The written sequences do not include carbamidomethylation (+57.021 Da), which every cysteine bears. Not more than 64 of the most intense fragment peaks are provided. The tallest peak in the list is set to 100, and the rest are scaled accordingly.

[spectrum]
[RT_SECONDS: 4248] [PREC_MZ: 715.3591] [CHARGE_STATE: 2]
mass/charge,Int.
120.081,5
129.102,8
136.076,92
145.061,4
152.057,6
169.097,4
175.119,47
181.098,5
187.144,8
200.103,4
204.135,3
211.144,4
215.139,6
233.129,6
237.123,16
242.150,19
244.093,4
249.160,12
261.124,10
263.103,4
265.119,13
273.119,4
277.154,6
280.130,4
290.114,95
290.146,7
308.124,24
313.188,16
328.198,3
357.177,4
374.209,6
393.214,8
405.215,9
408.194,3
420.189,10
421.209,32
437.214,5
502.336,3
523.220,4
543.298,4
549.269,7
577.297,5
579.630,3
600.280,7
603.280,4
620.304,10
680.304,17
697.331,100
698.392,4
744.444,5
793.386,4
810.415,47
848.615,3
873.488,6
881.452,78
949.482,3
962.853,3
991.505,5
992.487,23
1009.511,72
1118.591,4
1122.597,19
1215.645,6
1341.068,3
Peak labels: 120.081 [imm(F)], 136.076 [imm(Y)], 145.061 [b(1)], 175.119 [y(1)], 200.103 [internal-QA], 211.144 [internal-LP], 233.129 [internal-PY-28], 242.150 [internal-LQ], 249.160 [internal-YL-28], 261.124 [internal-PY], 263.103 [internal-FD], 273.119 [y(2)-17], 277.154 [internal-YL], 280.130 [a(2)], 290.114 [b(2)-18], 290.146 [y(2)], 308.124 [b(2)], 313.188 [internal-LQA], 374.209 [internal-LPY], 393.214 [a(3)], 405.215 [internal-YLQ], 408.194 [internal-PYF], 420.189 [y(3)-17], 421.209 [b(3)], 437.214 [y(3)], 523.220 [internal-PYFD], 549.269 [b(4)], 600.280 [y(4)], 603.280 [b(5)-17], 620.304 [b(5)], 680.304 [y(5)-17], 697.331 [y(5)], 793.386 [y(6)-17], 810.415 [y(6)], 881.452 [y(7)], 991.505 [y(8)-18], 992.487 [y(8)-17], 1009.511 [y(8)], 1122.597 [y(9)]
Best hit: [Carbamyl]-TYLQALPYFDR
P(correct): 99%
Precursor mass error: -0.1 ppm
Share of listed intensity explained: 86%
Backbone bonds with an ion: 10 of 10
Protein: NADH dehydrogenase [ubiquinone] iron-sulfur protein 2, mitochondrial (NDUFS2, O75306)
Location: 128-138
Species: Homo sapiens
Observed mass: 1428.704 Da

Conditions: The sample under study is from Homo sapiens. Sample details: clinical group: histologically normal; time: adult; material: monocytes; extract: basic reversed-phase peptide fractionation; method: basic reversed-phase fractionation, LTQ Orbitrap Elite; fraction: 17. Proteins were cut into peptides with trypsin. Method used for fragmentation: HCD.